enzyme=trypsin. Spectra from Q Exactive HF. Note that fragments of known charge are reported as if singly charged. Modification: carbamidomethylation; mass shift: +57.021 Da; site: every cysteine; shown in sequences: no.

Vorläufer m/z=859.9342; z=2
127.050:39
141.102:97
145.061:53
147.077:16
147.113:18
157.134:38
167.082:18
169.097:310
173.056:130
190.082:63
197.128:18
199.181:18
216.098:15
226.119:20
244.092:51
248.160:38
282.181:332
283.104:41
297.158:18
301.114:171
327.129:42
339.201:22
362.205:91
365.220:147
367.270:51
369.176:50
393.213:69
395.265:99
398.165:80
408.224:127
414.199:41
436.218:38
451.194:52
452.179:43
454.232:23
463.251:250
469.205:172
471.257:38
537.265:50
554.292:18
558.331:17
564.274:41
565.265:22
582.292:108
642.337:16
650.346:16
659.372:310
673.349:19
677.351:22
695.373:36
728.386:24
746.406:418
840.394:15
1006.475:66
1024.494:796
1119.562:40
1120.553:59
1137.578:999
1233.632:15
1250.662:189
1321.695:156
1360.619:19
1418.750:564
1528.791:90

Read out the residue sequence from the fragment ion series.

The 2+ precursor at m/z 859.9342 corresponds to a neutral mass of 1717.854 Da.

From a start of water plus a proton (19.018), the y ions read from the C-terminal end:
y1 147.113: +128.095 = K
y2 248.160: +101.047 = T
y3 362.205: +114.045 = N
y4 463.251: +101.046 = T
y6 659.372: +196.121 = a gap (could be P + V, in either order)
y7 746.406: +87.034 = S
y9 1024.494: +278.088 = a gap (could be D + Y, or M + M(+15.99), in either order)
y10 1137.578: +113.084 = L/I
y11 1250.662: +113.084 = L/I
y12 1321.695: +71.033 = A
y13 1418.750: +97.055 = P
The whole peptide (MH+) lies 300.11 above the last y ion, matching a gap (could be H + Y, or N + W, in either order)

b series, read from the N-terminus, starting from a proton (1.007):
b2 173.056: +172.049 = a gap (could be D + G, in either order)
b3 301.114: +128.058 = Q
b4 398.165: +97.051 = P
b5 469.205: +71.040 = A
b6 582.292: +113.087 = L/I
b7 695.373: +113.081 = L/I

These steps get as far as [gap 172.049]QPALL[gap 278.088]S[gap 196.121]TNTK, leaving the gaps open. Leu and Ile weigh the same, so both are written L.

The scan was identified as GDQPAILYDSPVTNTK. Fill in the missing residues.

Gap 172.049 -> GD (172.048)
Gap 278.088 -> YD (278.090)
Gap 196.121 -> PV (196.121)
The peptide's calculated mass is 1717.852 Da.

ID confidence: very high
Interpreted peaks: int(PA-28) = 141.102; a2 = 145.061; y1 = 147.113; int(PA) = 169.097; b2 = 173.056; int(PV) = 197.128; int(TN) = 216.098; int(QP) = 226.119; int(DQ) = 244.092; y2 = 248.160; int(PAI) = 282.181; b3-18 = 283.104; int(QPA) = 297.158; b3 = 301.114; y3 = 362.205; int(PAIL) = 395.265; b4 = 398.165; b5-18 = 451.194; b5-17 = 452.179; y4 = 463.251; b5 = 469.205; a6 = 554.292; int(PAILY) = 558.331; b6-18 = 564.274; b6-17 = 565.265; b6 = 582.292; y6 = 659.372; b7 = 695.373; y7-18 = 728.386; y7 = 746.406; y9-18 = 1006.475; y9 = 1024.494; y10-18 = 1119.562; y10-17 = 1120.553; y10 = 1137.578; y11-17 = 1233.632; y11 = 1250.662; y12 = 1321.695; y13 = 1418.750; y14-18 = 1528.791